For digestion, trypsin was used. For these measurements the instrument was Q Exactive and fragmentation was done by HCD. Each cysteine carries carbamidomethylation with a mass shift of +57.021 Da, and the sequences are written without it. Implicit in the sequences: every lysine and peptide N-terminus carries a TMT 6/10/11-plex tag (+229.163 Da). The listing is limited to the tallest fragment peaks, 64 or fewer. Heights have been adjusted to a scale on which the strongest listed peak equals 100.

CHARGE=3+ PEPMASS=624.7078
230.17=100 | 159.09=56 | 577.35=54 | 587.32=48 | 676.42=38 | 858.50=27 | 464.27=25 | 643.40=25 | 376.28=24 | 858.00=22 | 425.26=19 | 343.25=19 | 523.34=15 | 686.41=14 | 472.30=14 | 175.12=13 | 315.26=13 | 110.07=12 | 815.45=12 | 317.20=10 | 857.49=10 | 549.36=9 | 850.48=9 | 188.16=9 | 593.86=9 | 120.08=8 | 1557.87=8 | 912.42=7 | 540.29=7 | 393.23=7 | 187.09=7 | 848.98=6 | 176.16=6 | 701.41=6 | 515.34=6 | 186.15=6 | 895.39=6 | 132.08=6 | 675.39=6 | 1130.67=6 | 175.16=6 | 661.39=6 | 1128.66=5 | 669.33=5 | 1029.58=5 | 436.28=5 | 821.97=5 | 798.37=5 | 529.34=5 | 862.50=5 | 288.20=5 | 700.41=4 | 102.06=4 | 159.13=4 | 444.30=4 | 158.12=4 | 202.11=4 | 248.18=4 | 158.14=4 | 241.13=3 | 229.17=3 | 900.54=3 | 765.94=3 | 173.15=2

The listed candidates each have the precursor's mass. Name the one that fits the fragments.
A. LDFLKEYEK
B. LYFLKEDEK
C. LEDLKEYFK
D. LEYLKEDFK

C, which is LEDLKEYFK. Count the b and y ions that match: 2 for A, 2 for B, 12 for C and 5 for D.

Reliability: 0.99
Identified fragments: 102.06 is immonium E | 120.08 is immonium F | 230.17 is cleaved tag | 315.26 is a1 | 343.25 is b1 | 376.28 is y1 | 444.30 is a2 | 472.30 is b2 | 523.34 is y2 | 529.34 is b5(2+) | 587.32 is b3 | 593.86 is b6(2+) | 643.40 is y6(2+) | 675.39 is b7(2+) | 686.41 is y3 | 700.41 is b4 | 815.45 is y4